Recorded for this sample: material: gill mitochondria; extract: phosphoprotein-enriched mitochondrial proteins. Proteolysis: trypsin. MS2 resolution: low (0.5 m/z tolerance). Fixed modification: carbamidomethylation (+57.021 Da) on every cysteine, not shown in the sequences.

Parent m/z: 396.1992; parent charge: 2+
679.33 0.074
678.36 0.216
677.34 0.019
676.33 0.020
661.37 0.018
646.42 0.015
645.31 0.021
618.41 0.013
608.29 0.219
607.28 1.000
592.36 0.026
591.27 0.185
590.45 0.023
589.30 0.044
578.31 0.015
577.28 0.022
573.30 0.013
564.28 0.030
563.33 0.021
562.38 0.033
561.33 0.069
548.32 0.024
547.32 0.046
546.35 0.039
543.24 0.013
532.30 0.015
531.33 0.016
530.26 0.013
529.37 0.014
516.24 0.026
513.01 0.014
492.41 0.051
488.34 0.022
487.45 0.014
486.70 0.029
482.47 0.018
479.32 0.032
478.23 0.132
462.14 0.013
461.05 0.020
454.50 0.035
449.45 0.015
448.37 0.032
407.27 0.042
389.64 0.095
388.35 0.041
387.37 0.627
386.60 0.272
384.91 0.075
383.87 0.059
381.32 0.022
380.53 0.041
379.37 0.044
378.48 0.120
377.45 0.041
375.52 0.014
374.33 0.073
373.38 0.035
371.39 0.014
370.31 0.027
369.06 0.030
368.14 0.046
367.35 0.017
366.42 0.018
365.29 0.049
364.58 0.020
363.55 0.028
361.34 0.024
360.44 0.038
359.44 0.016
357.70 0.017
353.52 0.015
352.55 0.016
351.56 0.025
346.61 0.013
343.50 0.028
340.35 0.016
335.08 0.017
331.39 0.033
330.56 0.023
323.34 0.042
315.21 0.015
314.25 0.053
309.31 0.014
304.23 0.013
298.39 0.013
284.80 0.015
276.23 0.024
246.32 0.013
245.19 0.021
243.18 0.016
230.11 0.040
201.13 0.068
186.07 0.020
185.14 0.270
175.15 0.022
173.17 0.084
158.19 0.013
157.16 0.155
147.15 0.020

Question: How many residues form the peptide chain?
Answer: The peptide is 7 residues long.

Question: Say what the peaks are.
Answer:
147.15,y1 +K
276.23,y2 +E
407.27,y3 +M
478.23,y4 +A
607.28,y5 +E
678.36,y6 +A
185.14,b2 +LA
314.25,b3 +E
516.24,b5 +AM
645.31,b6 +E
589.30,y5-H2O
157.16,a2
387.37,p-H2O++
479.32,y4 isotope
590.45,y5-H2O isotope
608.29,y5 isotope
679.33,y6 isotope

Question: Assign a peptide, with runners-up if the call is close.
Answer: LAEAMEK (prob. 0.90)